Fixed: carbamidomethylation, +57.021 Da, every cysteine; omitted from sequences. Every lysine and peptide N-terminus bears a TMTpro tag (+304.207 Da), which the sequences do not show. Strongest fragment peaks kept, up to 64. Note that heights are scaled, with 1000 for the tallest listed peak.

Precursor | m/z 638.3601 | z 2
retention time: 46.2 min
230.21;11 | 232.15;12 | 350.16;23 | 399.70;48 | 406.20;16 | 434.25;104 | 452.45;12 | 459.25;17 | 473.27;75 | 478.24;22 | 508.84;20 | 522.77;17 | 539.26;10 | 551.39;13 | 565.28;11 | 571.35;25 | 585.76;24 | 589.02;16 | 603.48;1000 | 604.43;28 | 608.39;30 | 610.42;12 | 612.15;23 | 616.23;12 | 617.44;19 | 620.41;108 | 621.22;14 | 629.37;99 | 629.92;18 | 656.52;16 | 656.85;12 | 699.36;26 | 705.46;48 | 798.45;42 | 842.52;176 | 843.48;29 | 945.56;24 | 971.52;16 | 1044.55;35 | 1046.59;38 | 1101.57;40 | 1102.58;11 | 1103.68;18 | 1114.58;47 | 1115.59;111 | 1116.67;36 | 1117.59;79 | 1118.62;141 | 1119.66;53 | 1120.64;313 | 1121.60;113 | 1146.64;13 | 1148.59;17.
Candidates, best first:
- EHGAVFVGR: 99%
Modified residues: only the fixed ones
Calculated monoisotopic mass: 1274.7056 Da
Error: +0.0 ppm
Cleavages seen: 7 of 8
Source protein: Amidase (KY5_2970, A0A291Q8V3)
Species: Streptomyces formicae
Observed mass: 1274.706 Da
Labelled peaks:
232.15 → y2
350.16 → b4^2+
399.70 → b5^2+
434.25 → b1
473.27 → b6^2+
478.24 → y4
571.35 → b2
629.37 → precursor-H2O^2+
699.36 → b4
705.46 → y7
798.45 → b5
842.52 → y8
843.48 → y8 isotope
945.56 → b6
1044.55 → b7
1101.57 → b8
1102.58 → b8 isotope

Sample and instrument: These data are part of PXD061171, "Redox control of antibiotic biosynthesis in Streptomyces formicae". Species of origin: Streptomyces formicae. Sample details: material: whole-cell biomass; medium: SFM agar; time: 5 days growth. Protease used: trypsin. Spectra were recorded on Orbitrap Eclipse using CID fragmentation. Fragment tolerance: 0.5 m/z.